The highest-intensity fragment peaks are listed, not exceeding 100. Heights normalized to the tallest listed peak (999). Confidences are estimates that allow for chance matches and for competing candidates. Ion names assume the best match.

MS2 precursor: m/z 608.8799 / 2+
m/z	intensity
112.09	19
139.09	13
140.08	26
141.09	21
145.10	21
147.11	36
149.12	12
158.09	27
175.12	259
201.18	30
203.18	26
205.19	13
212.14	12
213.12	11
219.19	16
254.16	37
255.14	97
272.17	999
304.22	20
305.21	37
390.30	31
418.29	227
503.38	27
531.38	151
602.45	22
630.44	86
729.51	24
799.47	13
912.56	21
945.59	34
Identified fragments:
112.09  R-NH3 immonium
158.09  y1-NH3
175.12  y1
254.16  y2-H2O
255.14  y2-NH3
272.17  y2
305.21  whole tag
390.30  a1
418.29  b1
503.38  a2
531.38  b2
602.45  a3
630.44  b3
729.51  b4
799.47  y7
945.59  b6
Suggested sequence: [+304.2054]-LLVVTDPR, probability 0.99
Elemental formula: C48[13C]7H97N14[15N]O15
Monoisotopic mass: 1215.7494 Da
Precursor mass error: -3.4 ppm
Share of listed intensity explained: 88%
Bond coverage: 6 of 7
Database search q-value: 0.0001
Neutral mass: 1215.745 Da

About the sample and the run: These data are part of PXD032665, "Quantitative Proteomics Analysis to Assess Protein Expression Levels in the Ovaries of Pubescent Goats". Derived from Capra hircus. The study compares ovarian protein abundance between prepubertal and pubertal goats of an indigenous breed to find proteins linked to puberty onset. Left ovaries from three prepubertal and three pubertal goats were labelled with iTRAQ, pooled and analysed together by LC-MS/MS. The sample: strain: Anhui white goat; material: ovary; itraq mix: prepubertal and pubertal ovaries. The protease here was trypsin. Run on Q Exactive HF.